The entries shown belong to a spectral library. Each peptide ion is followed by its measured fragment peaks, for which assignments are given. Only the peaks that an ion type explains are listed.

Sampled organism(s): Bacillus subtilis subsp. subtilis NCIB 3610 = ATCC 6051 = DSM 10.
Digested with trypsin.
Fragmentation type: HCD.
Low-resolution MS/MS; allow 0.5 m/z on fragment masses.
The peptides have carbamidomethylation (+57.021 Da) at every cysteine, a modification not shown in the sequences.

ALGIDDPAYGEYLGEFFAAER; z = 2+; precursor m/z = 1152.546
242.13/999 b3+
926.33/885 y8+
446.15/487 y4+
860.74/442 y15++
375.15/366 y3+
585.16/359 b6+
1039.41/357 y9+
740.18/334 y6+
593.26/311 y5+
355.18/266 b4+
470.26/224 b5+
916.23/220 b9+
447.23/195 y4+ isotope
594.21/159 y5+ isotope
357.15/147 y3-H2O+
586.28/112 b6+ isotope
Assignment confidence: 99%

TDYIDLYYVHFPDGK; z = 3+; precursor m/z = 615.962
217.07/999 b2+
416.22/963 y4+
204.15/780 y2+
563.31/609 y5+
380.11/581 b3+
700.26/399 y6+
400.14/281 y7++
799.37/239 y7+
734.15/233 y12++
962.34/190 y8+
482.04/188 y8++
381.13/159 b3+ isotope
Assignment confidence: 99%

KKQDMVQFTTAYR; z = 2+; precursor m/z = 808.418
1116.49/999 y9+
886.34/916 y7+
985.44/813 y8+
744.48/715 y12++
257.17/686 b2+
758.22/507 y6+
611.19/367 y5+
1117.58/335 y9+ isotope
239.20/333 b2-H2O+
367.23/321 b3-H2O+
510.25/289 y4+
887.43/283 y7+ isotope
986.38/268 y8+ isotope
500.19/258 b4+
385.22/254 b3+
730.31/249 b6+
631.27/228 b5+
321.18/205 y2-NH3+
409.18/200 y3+
594.15/162 y5-NH3+
338.13/147 y2+
869.40/130 y7-NH3+
392.19/114 y3-NH3+
612.22/103 y5+ isotope
759.18/94 y6+ isotope
858.49/89 b7+
483.24/88 b4-NH3+
482.18/77 b4-H2O+
Assignment confidence: 99%

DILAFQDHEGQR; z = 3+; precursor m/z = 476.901
201.08/999 a2+
508.87/535 y8++
544.37/528 y9++
600.93/489 y10++
741.18/242 y6+
426.64/239 y7-NH3++ or y7-H2O++
626.23/235 y5+
229.16/226 b2+
360.17/149 y3+
489.29/129 y4+
869.33/121 y7+
435.44/99 y7++
1016.38/65 y8+
742.27/57 y6+ isotope
627.24/53 y5+ isotope
870.30/51 y7+ isotope
371.32/43 y6++
1017.40/41 y8+ isotope
361.09/20 y3+ isotope
Assignment confidence: 99%